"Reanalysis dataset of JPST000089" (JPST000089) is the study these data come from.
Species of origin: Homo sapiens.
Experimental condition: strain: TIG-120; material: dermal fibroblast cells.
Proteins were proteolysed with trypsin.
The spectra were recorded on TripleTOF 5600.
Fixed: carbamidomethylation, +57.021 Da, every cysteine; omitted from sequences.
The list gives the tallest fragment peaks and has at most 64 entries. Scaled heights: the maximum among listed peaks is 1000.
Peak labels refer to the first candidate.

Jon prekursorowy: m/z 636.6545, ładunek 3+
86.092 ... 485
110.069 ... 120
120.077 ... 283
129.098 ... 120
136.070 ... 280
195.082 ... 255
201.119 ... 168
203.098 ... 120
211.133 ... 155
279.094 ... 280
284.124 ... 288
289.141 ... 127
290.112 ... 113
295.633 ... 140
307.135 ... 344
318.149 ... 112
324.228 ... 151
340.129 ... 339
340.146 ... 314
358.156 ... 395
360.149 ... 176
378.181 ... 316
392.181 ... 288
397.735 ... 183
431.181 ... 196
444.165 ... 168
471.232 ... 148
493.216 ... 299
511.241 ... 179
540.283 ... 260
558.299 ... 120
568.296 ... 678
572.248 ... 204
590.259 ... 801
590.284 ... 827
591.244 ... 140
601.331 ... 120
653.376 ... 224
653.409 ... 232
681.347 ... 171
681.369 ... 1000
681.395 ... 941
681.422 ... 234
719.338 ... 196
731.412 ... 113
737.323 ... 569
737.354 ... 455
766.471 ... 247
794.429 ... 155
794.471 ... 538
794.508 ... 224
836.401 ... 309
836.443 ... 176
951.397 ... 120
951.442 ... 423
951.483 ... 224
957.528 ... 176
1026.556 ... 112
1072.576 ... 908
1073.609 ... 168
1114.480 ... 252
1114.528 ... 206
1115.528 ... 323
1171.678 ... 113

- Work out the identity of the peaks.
  378.181 is y3, 493.216 is y4, 590.259 is y5, 295.633 is y5 2+, 737.323 is y6, 836.401 is y7, 951.442 is y8, 1114.480 is y9, 358.156 is b3, 568.296 is b5, 681.369 is b6, 794.471 is b7, 397.735 is b7 2+, 957.528 is b8, 290.112 is y2-NH3, 572.248 is y5-H2O, 340.146 is b3-H2O, 766.471 is a7, 284.124 is internal PDA, 318.149 is internal GYP, 324.228 is internal PLI, 392.181 is internal IYD, 110.069 is imm. H

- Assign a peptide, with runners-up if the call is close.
  HGYPLIIYDVFPDACK, 99%

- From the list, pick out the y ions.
  y3, y4, y5, y6, y7, y8 and y9.

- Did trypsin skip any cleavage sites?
  Zero.

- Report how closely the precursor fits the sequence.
  Against the calculated m/z of 636.6502, the error is +6.8 ppm.

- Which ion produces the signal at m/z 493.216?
  m/z 493.216 = y4; the last 4 residues (DACK), charge 1+.